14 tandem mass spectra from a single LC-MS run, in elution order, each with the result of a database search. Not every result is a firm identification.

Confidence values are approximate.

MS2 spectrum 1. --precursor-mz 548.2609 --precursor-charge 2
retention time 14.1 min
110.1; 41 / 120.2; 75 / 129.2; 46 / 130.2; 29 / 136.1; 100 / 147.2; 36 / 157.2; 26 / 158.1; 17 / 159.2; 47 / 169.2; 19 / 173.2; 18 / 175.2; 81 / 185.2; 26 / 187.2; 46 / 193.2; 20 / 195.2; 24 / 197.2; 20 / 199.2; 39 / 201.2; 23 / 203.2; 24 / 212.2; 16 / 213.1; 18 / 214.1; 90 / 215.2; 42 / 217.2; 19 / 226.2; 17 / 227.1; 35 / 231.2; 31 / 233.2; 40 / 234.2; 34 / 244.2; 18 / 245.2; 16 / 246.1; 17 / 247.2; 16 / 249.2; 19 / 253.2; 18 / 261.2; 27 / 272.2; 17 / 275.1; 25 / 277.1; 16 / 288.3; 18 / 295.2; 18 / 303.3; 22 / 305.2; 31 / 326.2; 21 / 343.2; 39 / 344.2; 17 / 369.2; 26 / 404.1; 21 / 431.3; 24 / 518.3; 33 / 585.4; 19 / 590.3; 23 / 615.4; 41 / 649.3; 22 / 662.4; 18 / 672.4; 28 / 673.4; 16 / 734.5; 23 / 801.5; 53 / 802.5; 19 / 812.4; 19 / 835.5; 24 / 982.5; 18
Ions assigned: {"y1-H2O": 129.2, "imm. Y": 136.1, "y1": 147.2, "a2": 159.2, "b2-H2O": 169.2, "b2": 187.2, "y2-NH3": 244.2, "y2": 261.2, "b5": 518.3, "b6-H2O": 615.4, "y6": 649.3, "y7": 812.4, "b8": 835.5}
Peptide matches:
1. SVPYADAMNK, strong
2. FM(ox)ESLEPAR, very weak
Share of listed intensity explained: 25%
Bonds covered: 6 of 9
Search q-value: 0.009

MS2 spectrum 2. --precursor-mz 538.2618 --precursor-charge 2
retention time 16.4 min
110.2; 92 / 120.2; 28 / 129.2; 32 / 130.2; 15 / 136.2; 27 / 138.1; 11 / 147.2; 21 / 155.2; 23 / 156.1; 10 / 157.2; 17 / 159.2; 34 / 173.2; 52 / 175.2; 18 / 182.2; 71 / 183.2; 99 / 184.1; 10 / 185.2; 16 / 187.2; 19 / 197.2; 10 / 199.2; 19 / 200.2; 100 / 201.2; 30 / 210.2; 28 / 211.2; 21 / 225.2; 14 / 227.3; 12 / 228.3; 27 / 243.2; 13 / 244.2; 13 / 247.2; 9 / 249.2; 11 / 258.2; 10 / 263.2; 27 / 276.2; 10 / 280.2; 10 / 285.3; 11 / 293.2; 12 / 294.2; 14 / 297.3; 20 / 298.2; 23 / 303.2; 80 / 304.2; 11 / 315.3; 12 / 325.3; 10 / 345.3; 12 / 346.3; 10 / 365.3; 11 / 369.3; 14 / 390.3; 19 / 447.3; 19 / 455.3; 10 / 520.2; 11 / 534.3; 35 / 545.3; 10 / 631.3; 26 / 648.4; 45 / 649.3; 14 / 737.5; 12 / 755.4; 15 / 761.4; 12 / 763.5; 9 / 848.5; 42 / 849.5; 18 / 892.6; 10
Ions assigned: -
Peptide matches: unidentified

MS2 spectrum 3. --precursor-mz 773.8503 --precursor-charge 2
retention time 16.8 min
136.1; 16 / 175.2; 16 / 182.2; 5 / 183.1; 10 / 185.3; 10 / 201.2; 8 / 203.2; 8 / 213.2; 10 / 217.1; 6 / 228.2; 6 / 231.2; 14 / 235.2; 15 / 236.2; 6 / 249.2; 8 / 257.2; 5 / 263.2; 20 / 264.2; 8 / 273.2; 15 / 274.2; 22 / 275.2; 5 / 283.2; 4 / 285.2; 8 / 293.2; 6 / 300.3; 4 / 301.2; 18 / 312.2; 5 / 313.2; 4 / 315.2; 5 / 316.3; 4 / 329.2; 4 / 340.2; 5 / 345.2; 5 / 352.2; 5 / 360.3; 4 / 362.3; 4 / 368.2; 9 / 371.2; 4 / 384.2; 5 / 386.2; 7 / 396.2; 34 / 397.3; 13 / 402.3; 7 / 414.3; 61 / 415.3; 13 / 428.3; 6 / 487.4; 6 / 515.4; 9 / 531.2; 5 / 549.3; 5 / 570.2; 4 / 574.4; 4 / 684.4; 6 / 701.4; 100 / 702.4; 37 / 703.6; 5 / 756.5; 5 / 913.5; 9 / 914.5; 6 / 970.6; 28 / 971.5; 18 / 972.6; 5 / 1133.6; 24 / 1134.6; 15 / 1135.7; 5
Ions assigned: {"imm. Y": 136.1, "y1": 175.2, "a2": 249.2, "y2-NH3": 257.2, "y2": 274.2, "b3-H2O": 396.2, "b3-H2O 13C": 397.3, "b3": 414.3, "b3 13C": 415.3, "a4": 549.3, "y6-NH3": 684.4, "y6": 701.4, "y6 13C": 702.4, "y8": 913.5, "y8 13C": 914.5, "y9": 970.6, "y9 13C": 971.5, "y10": 1133.6, "y10 13C": 1134.6}
Peptide matches:
1. EFHYGPDPSNEVR, strong
Share of listed intensity explained: 57%
Bonds covered: 6 of 12
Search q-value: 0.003
Protein's organism: Apis mellifera

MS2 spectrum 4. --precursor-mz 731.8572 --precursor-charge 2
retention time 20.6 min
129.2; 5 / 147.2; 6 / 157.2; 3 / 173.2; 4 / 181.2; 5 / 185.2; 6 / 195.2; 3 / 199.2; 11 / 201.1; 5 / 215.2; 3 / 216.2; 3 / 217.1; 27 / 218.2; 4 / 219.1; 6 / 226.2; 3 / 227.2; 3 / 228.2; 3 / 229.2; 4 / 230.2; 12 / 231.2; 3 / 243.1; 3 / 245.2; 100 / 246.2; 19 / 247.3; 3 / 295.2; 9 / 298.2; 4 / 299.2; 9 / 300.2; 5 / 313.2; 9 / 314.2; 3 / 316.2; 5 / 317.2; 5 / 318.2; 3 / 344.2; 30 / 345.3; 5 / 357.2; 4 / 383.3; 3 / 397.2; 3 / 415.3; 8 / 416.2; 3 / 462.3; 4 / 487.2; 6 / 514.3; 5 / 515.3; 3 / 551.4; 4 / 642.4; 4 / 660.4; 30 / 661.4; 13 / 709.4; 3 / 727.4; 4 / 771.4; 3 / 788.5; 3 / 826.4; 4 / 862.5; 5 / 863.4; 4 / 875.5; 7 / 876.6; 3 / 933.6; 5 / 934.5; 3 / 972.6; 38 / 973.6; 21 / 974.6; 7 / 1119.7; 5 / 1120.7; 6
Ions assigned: {"y1-H2O": 129.2, "y1": 147.2, "a2": 217.1, "b2-H2O": 227.2, "y2-NH3": 229.2, "b2": 245.2, "a3": 316.2, "b3": 344.2, "y3-H2O": 357.2, "y4": 462.3, "y6-H2O": 642.4, "y6": 660.4, "y6 13C": 661.4, "y7-NH3": 771.4, "y7": 788.5, "y8": 875.5, "y8 13C": 876.6, "y9": 972.6, "y9 13C": 973.6, "y10": 1119.7}
Peptide matches:
1. DEVFPSQPTSEVK, very strong
Share of listed intensity explained: 58%
Bonds covered: 8 of 12
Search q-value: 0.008
Protein's organism: Apis mellifera

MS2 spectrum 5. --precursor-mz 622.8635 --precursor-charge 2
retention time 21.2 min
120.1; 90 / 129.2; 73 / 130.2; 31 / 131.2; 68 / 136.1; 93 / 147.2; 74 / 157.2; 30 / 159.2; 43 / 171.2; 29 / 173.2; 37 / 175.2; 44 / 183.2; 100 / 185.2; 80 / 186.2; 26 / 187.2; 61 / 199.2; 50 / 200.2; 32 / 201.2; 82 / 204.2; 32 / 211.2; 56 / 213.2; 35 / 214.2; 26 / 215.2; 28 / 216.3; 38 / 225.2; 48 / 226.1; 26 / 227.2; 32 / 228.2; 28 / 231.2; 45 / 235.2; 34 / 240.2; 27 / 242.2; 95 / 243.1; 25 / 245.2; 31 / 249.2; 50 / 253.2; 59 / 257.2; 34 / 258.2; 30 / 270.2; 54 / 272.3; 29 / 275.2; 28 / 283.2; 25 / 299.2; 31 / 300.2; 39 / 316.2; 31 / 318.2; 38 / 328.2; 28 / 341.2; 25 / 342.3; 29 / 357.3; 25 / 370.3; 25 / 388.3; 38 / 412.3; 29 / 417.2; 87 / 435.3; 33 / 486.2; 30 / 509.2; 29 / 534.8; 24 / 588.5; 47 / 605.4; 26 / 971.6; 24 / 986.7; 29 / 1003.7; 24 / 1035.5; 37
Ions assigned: {"y1-H2O": 129.2, "y1": 147.2, "b2-NH3": 225.2, "b2": 242.2, "y2-H2O": 257.2, "y2": 275.2, "a3": 342.3, "b3": 370.3, "y3": 388.3, "y5": 588.5, "y9-NH3": 986.7, "y9": 1003.7}
Peptide matches:
1. LQQSTVSLLQK, strong
Share of listed intensity explained: 20%
Bonds covered: 6 of 10
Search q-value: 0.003
Protein's organism: Apis mellifera

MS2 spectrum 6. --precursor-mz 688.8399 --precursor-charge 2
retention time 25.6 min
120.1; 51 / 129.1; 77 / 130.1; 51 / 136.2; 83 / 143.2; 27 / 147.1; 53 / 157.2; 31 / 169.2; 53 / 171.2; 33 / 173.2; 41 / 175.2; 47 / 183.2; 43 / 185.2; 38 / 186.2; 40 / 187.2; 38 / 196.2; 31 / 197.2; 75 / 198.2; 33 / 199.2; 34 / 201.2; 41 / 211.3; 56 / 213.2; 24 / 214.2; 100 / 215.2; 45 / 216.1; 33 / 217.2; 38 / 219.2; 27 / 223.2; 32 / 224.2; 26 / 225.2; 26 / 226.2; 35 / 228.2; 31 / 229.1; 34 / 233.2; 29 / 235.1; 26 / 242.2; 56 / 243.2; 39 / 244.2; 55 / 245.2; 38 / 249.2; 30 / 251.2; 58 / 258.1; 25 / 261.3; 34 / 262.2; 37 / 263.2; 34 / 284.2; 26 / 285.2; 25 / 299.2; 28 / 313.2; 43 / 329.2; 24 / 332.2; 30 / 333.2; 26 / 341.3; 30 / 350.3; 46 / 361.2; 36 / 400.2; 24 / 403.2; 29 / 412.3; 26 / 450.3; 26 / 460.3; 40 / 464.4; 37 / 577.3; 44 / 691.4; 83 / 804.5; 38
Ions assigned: -
Peptide matches: not identified

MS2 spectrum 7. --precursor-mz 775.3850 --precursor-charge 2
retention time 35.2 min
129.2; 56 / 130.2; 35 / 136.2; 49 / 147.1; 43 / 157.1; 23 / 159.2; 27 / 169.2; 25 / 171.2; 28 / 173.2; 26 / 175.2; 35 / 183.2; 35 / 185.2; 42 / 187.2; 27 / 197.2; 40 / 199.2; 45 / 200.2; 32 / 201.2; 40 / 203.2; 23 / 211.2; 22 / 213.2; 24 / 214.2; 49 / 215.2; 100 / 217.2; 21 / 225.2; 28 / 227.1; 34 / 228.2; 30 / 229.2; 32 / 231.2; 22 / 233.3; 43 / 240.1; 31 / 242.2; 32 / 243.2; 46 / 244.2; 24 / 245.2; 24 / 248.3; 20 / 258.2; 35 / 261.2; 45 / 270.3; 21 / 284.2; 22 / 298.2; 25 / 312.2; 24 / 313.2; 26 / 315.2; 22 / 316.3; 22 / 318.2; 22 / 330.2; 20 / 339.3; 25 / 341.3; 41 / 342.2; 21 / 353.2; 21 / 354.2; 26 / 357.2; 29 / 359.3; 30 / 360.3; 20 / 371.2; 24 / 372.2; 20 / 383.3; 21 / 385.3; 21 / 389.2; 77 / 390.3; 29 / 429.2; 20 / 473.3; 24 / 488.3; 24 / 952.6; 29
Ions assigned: -
Peptide matches: none found

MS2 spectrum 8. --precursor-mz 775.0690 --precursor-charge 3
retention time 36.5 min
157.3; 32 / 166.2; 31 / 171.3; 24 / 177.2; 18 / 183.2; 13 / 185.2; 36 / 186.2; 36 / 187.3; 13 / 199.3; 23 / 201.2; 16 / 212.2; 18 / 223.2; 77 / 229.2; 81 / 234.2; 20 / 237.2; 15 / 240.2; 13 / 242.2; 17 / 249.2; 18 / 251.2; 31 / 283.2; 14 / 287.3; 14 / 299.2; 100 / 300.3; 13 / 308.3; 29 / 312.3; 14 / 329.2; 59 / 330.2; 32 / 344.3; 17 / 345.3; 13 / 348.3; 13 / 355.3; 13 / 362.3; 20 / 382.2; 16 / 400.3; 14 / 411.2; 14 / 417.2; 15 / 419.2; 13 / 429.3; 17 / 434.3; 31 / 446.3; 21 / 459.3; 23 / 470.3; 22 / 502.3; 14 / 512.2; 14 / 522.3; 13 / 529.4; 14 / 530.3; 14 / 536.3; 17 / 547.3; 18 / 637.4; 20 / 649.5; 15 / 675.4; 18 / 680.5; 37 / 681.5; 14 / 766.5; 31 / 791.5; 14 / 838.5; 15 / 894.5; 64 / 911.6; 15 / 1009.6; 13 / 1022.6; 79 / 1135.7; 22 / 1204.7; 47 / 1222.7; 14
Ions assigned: {"b2": 171.3, "y2": 234.2, "b3": 308.3, "y4": 470.3, "y14^3+": 530.3, "b5": 536.3, "b6": 649.5, "y6": 680.5, "y6 13C": 681.5, "y7-NH3": 791.5, "y16^2+": 894.5, "b10": 1009.6, "y9": 1022.6}
Peptide matches:
1. GIHVEISGSEYETLQPIHVSK, strong
Share of listed intensity explained: 23%
Bonds covered: 10 of 20
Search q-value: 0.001
Protein's organism: Apis mellifera

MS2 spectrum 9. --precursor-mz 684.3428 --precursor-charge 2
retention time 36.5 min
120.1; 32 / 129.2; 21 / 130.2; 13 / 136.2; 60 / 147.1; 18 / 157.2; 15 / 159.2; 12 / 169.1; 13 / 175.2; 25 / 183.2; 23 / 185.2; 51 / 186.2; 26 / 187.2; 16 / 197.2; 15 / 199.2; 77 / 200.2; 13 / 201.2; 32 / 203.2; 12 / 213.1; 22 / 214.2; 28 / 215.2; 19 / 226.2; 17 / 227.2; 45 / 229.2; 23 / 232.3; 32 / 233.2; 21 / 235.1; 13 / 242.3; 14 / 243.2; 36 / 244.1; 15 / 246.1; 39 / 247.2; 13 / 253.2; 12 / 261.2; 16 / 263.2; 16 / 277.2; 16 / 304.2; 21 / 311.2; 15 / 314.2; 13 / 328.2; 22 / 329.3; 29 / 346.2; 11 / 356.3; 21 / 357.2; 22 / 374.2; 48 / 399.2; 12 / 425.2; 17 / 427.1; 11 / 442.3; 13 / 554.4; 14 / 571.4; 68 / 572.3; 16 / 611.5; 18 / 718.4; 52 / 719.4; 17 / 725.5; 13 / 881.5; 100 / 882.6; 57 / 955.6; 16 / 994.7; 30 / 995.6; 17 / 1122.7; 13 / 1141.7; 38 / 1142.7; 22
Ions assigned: {"imm. F": 120.1, "imm. Y": 136.2, "y1-H2O": 157.2, "y1": 175.2, "y2-H2O": 214.2, "b2-NH3": 229.2, "y2": 232.3, "b2": 246.1, "a3": 346.2, "b3-H2O": 356.3, "b3-NH3": 357.2, "b3": 374.2, "y5-NH3": 554.4, "y5": 571.4, "y5 13C": 572.3, "y6": 718.4, "y6 13C": 719.4, "y7": 881.5, "y7 13C": 882.6, "y8": 994.7, "y8 13C": 995.6, "y9": 1122.7}
Peptide matches:
1. MNQIYFPIEGR, very strong
Share of listed intensity explained: 46%
Bonds covered: 7 of 10
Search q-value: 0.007
Protein's organism: Apis mellifera

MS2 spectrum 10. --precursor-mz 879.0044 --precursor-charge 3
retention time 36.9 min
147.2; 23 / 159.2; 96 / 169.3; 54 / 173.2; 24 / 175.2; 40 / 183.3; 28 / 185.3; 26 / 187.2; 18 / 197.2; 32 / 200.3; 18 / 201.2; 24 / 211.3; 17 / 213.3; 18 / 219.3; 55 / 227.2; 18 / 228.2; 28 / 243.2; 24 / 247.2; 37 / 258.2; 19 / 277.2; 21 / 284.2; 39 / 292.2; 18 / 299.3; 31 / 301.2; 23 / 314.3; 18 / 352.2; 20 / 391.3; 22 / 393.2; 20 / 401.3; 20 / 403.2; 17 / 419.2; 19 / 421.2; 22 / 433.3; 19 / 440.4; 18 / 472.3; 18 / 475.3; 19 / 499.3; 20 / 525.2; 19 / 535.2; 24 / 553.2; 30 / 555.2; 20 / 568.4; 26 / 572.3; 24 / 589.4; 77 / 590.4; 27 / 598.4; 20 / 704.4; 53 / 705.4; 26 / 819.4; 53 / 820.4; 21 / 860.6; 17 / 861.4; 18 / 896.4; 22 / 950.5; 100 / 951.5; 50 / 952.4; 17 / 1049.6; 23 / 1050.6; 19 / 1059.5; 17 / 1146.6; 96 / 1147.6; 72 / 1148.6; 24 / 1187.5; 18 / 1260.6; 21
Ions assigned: -
Peptide matches: no confident match

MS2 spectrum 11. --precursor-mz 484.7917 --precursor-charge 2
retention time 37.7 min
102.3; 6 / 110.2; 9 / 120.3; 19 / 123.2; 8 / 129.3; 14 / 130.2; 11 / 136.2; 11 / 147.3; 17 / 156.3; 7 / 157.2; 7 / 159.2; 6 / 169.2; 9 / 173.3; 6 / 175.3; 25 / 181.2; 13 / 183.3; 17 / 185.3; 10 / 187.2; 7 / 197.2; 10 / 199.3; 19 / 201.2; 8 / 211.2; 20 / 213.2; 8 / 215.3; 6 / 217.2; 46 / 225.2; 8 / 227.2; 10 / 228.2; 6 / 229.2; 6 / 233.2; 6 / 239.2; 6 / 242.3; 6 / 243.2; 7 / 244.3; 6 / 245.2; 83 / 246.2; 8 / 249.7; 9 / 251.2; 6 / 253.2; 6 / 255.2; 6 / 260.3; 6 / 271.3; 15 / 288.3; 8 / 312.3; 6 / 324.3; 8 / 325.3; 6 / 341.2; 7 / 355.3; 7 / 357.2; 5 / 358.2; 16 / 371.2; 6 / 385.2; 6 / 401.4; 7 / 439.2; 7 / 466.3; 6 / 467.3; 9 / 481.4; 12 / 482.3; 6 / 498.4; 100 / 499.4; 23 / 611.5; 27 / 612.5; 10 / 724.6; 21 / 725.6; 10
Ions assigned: {"y1": 175.3, "a2": 217.2, "b2-H2O": 227.2, "b2": 245.2, "y4^2+": 249.7, "y2-NH3": 271.3, "y2": 288.3, "b3": 358.2, "y3": 401.4, "y4-NH3": 481.4, "y4": 498.4, "y4 13C": 499.4, "y5": 611.5, "y5 13C": 612.5, "y6": 724.6, "y6 13C": 725.6}
Peptide matches:
1. DELLPIIR, strong
Share of listed intensity explained: 51%
Bonds covered: 6 of 7
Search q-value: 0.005
Protein's organism: Apis mellifera

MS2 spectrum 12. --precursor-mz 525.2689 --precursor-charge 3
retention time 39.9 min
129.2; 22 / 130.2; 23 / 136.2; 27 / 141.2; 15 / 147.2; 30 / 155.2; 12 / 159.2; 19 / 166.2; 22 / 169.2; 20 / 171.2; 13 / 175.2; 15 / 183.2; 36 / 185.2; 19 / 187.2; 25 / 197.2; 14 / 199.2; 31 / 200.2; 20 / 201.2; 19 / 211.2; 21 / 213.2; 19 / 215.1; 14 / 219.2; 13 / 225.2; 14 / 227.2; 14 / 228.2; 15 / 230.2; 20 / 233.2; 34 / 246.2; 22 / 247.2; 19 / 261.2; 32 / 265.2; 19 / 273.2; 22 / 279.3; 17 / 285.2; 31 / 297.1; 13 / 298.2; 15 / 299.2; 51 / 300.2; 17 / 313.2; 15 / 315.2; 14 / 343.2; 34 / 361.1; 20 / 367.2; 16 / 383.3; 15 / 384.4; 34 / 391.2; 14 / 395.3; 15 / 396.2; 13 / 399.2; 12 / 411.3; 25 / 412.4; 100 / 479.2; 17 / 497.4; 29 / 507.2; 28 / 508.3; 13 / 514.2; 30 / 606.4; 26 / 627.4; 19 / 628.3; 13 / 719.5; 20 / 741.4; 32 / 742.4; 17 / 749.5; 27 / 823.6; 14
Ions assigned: {"y1-H2O": 129.2, "y1-NH3": 130.2, "y1": 147.2, "y2-H2O": 228.2, "y2": 246.2, "b2": 285.2, "b4": 399.2, "b5": 514.2, "y5": 606.4, "b6": 627.4, "y6": 719.5, "b7": 741.4, "b7 13C": 742.4}
Peptide matches:
1. FHGGDINILNDMVK picked at isotope +1, strong
Share of listed intensity explained: 21%
Bonds covered: 9 of 13

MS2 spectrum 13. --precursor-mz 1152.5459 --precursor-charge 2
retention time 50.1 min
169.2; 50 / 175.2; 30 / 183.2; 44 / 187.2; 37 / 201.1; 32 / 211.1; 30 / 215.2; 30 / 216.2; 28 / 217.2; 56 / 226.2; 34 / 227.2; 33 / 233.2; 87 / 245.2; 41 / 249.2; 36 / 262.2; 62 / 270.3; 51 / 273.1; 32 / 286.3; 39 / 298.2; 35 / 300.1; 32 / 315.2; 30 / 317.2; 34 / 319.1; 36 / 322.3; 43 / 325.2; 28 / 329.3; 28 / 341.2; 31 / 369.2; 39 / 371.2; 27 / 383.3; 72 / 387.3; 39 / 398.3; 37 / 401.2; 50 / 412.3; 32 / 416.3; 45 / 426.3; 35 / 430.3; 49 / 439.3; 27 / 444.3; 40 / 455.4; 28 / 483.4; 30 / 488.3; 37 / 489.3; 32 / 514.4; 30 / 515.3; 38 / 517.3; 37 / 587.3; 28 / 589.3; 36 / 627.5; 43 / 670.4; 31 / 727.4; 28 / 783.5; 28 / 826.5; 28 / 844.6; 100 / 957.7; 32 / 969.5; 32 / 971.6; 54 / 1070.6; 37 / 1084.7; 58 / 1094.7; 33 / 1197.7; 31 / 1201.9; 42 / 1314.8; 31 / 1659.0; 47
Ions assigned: -
Peptide matches: no confident match

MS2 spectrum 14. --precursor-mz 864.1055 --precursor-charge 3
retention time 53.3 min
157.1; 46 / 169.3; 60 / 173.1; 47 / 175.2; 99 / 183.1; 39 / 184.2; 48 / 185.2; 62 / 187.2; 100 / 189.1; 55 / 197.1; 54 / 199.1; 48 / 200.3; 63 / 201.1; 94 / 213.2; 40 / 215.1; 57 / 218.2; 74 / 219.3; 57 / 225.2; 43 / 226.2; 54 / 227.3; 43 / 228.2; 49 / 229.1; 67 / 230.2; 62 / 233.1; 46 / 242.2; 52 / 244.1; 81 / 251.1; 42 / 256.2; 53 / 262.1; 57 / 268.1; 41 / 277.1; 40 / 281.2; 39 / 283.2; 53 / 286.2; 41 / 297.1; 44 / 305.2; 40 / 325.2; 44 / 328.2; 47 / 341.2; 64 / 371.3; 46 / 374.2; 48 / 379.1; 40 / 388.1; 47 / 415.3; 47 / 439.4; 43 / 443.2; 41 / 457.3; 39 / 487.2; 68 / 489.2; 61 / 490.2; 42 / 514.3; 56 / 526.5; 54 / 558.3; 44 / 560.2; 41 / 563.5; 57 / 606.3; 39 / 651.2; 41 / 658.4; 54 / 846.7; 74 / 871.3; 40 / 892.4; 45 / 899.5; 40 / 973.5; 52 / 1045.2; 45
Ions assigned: -
Peptide matches: unidentified

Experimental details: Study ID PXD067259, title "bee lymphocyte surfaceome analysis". Derived from Apis mellifera. Conditions of this sample: material: hemocytes; extract: cell-surface tryptic shaving peptides. The digestion used trypsin. Spectra from Orbitrap Exploris 240, fragmentation method HCD. MS2 resolution: low (0.5 m/z tolerance).